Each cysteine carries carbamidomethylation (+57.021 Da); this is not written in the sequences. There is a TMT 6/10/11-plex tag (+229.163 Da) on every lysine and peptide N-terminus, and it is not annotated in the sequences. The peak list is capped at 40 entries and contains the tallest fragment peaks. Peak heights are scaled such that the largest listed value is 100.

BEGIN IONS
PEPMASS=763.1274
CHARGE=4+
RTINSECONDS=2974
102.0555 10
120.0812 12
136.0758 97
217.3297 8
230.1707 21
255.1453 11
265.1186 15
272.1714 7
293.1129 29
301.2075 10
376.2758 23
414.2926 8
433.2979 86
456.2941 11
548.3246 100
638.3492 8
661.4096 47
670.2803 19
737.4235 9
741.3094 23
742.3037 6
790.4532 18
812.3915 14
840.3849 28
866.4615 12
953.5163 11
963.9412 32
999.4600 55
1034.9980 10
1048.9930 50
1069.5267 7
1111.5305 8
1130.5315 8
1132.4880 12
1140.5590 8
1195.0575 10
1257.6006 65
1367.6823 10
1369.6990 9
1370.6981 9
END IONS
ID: GFGFVEFEDPRDADDAVYELDGK
P(correct): 0.99
Elemental formula: C132[13C]8H203N29[15N]2O45
Precursor mass error: +1.5 ppm
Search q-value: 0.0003
Fragment assignments: {"102.0555": "imm E", "120.0812": "imm F", "136.0758": "imm Y", "230.1707": "tag ion", "265.1186": "int. YE-CO", "293.1129": "int. YE", "376.2758": "y1", "433.2979": "y2", "548.3246": "y3", "638.3492": "b4", "661.4096": "y4", "670.2803": "int. PRDADD", "737.4235": "b5", "790.4532": "y5", "866.4615": "b6", "953.5163": "y6", "963.9412": "b15 2+", "999.4600": "b16 2+", "1048.9930": "b17 2+", "1130.5315": "b18 2+", "1195.0575": "b19 2+", "1257.6006": "b9"}
Probably mixed in: ALTYMMEALPR (2+, m/z 762.91): y2 272.1714, b2 414.2926, y4 456.2941, b7 1069.5267, y9 1111.5305, b8 1140.5590

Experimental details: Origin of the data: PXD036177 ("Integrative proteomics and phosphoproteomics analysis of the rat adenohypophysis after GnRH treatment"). The sample was sourced from Rattus norvegicus. The sample: material: adenohypophysis; multiplexed conditions: negative control and GnRH (gonadorelin) treated. The proteins were cleaved with trypsin. Note that the data were acquired on Q Exactive HF with HCD fragmentation.